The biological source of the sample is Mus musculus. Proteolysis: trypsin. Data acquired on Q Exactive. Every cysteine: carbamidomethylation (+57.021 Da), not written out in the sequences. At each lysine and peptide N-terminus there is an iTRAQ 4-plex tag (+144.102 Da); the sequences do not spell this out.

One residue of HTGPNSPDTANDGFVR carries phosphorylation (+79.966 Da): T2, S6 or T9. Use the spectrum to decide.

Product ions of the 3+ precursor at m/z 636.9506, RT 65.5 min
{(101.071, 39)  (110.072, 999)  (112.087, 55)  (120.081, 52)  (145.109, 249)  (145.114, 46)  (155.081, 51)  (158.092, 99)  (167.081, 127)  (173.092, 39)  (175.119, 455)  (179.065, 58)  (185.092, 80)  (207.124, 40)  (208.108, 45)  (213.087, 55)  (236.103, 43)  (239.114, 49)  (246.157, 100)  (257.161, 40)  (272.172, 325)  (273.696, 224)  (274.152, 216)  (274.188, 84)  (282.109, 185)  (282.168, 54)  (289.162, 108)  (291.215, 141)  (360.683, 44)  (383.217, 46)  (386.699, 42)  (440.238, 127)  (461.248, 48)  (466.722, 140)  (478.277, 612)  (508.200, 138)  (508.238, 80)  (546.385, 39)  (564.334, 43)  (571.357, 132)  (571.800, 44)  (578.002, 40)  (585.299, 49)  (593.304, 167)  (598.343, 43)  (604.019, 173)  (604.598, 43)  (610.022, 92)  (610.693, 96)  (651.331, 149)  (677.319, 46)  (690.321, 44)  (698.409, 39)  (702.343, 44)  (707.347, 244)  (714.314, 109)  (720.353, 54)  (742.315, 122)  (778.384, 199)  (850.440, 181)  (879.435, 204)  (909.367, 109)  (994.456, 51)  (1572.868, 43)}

For y8 at 879.435 and y9 at 994.456, S6 gives a match and placement on T9 gives none. The assignment to S6 agrees with b2 at 383.217, b3 at 440.238 and b5 at 651.331, while the assignment to T2 does not. The modification is assigned to S6: HTGPNS[Phospho]PDTANDGFVR.

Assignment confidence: high, 99%
Ion assignments: immonium H 110.072; immonium R-NH3 112.087; immonium F 120.081; whole tag 145.109; internal-GP 155.081; y1-NH3 158.092; internal-TA 173.092; y1 175.119; internal-PD-CO 185.092; internal-PD 213.087; y2-NH3 257.161; y2 274.188; b1 282.168; b6-H3PO4++ 360.683; b2 383.217; b3 440.238; y4-NH3 461.248; b8-H3PO4++ 466.722; y4 478.277; y5 593.304; b5 651.331; y6-NH3 690.321; y6 707.347; b6-H3PO4 720.353; y7 778.384; y8 879.435; y9 994.456